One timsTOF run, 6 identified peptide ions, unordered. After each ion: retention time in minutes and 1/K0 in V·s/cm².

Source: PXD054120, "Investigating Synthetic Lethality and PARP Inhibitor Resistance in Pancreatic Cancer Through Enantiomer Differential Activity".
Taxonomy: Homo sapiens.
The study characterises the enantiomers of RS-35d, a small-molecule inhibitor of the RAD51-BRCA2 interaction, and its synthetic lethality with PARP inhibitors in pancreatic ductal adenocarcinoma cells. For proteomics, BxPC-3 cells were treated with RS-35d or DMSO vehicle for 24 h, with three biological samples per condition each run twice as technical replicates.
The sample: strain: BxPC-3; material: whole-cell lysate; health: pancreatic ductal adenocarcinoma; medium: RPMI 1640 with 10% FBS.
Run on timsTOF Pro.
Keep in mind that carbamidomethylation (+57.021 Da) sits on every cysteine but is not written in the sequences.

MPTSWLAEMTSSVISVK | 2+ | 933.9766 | 56.3 min | 1.155
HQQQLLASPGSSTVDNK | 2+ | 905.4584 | 20.2 min | 1.102
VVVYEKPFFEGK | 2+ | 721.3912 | 30.9 min | 1.056
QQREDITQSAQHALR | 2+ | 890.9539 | 19.1 min | 1.075
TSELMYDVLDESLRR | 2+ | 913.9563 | 42.8 min | 1.179
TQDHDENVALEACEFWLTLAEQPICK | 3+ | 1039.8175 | 58.5 min | 1.035